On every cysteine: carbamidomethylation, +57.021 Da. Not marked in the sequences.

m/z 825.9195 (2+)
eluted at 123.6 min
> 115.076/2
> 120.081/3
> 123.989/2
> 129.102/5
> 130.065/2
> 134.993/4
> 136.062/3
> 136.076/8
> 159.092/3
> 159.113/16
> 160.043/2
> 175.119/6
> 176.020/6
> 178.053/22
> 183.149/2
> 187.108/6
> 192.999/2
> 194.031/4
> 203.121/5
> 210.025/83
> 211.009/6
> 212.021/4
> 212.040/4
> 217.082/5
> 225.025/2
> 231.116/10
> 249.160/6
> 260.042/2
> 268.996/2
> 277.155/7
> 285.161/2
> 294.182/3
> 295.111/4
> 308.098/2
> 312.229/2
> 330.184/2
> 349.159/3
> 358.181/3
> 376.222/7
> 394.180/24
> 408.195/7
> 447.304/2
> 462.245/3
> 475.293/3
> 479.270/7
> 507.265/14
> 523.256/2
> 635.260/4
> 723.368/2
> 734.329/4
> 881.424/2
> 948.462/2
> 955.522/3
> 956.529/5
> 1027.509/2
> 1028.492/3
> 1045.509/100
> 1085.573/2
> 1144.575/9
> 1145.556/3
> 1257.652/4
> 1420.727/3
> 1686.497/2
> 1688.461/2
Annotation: imm. Y = 136.076, y1 = 175.119, a2 = 203.121, b2 = 231.116, int(YL-CO) = 249.160, int(YL) = 277.155, int(MY) = 295.111, int(YLV) = 376.222, b3 = 394.180, int(MYL) = 408.195, a4 = 479.270, b4 = 507.265, y9^2 = 523.256, y5 = 635.260, y6 = 734.329, y8 = 948.462, y9-H2O = 1027.509, y9-NH3 = 1028.492, y9 = 1045.509, y10 = 1144.575, y11 = 1257.652, y12 = 1420.727
Candidate: VMYLVPTLVANCDR
Probability: 99%
Modified residues: only the fixed ones
Precursor error: -1.5 ppm
Protein match: Phosrestin-2 (Arr1, P15372)
Location: 272-285
Organism: Drosophila melanogaster
Observed mass: 1649.824 Da
Order taken from the database: V1-M2, T7-L8, A10-D13

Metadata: Sample source (organism): Drosophila melanogaster. Digested with trypsin. MS/MS acquired on Q Exactive.